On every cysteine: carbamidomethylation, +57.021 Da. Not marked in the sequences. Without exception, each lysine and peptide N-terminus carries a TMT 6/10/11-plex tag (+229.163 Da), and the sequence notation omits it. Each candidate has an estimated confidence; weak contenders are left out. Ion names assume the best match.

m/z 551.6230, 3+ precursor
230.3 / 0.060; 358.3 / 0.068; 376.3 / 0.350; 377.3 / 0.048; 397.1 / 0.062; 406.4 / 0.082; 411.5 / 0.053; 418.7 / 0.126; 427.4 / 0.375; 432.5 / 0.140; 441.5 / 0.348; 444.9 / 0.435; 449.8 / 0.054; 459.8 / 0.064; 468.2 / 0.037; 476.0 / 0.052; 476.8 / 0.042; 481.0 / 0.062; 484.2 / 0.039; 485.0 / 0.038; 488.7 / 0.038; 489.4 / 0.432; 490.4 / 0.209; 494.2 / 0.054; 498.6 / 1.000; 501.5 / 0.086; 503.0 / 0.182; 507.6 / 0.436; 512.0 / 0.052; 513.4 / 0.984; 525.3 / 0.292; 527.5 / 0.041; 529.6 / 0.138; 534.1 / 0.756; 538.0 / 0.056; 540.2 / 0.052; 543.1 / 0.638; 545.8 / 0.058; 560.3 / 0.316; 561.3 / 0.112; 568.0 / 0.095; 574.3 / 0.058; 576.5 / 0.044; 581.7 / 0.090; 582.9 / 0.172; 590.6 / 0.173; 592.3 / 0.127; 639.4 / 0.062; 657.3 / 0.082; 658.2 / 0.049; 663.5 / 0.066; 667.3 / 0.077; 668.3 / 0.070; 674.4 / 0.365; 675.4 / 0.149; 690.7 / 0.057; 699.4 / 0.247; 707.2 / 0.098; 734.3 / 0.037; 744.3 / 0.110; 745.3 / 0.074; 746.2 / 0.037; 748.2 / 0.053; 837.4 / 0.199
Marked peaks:
358.3  y1-H2O
376.3  y1
377.3  y1 iso1
406.4  y5²⁺
441.5  b6-H3PO4²⁺
489.4  y2
498.6  b7-H3PO4²⁺
560.3  y3
582.9  b8²⁺
590.6  b9-H3PO4²⁺ or y8²⁺
639.4  b9²⁺
674.4  y4
744.3  b5-H3PO4
Plausible peptides: {"PFSNS(ph)HNALK": "80%", "PFS(ph)NSHNALK": "15%"}
Positional isomers that this scan does not fully resolve.
Observed mass: 1651.847 Da

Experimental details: organism=Homo sapiens. Experimental condition: strain: HEK293T; material: cells; extract: phosphopeptide enrichment (Fe-NTA); fraction: 1. Enzyme used for proteolysis: trypsin. How were the spectra acquired? On Orbitrap Fusion Lumos, using CID. Fragment m/z values are accurate only to about 0.5.